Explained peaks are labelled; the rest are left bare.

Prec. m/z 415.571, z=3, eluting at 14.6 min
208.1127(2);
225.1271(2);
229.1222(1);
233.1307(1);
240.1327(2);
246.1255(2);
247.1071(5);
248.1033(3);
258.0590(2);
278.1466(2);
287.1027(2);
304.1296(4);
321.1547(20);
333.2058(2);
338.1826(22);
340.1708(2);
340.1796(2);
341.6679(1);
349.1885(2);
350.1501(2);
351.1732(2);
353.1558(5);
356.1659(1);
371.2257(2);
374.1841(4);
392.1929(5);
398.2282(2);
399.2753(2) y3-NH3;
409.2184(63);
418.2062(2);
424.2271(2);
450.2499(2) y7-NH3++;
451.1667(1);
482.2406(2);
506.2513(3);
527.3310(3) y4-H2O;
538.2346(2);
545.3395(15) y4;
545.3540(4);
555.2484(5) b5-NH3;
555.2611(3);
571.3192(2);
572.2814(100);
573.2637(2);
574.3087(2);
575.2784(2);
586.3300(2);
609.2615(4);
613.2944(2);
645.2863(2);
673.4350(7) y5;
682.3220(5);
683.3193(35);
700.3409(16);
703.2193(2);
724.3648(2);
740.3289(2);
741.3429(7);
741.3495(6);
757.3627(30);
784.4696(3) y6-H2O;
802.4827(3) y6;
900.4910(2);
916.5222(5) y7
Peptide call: SQLNEKELKR [90%]
Explained intensity: 10%; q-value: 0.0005; Observed mass: 1243.691 Da; Residues the ladder does not order: S1-L3, E7-R10
Probably co-isolated: AGQYAYR (2+, m/z 414.70): 338.1826 = y2; 409.2184 = y3; 572.2814 = y4; 700.3409 = y5; 757.3627 = y6

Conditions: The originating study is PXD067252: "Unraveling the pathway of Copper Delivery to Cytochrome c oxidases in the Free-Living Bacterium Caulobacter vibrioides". Sample origin: Caulobacter vibrioides NA1000. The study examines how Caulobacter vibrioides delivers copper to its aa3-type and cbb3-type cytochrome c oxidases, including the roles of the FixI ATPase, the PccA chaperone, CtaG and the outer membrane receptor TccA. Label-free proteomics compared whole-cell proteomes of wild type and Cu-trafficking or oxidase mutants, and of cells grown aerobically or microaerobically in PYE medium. Recorded for this sample: strain: NA1000; material: whole cells. Proteins were subjected to digestion with trypsin. The mass spectrometer was timsTOF Pro.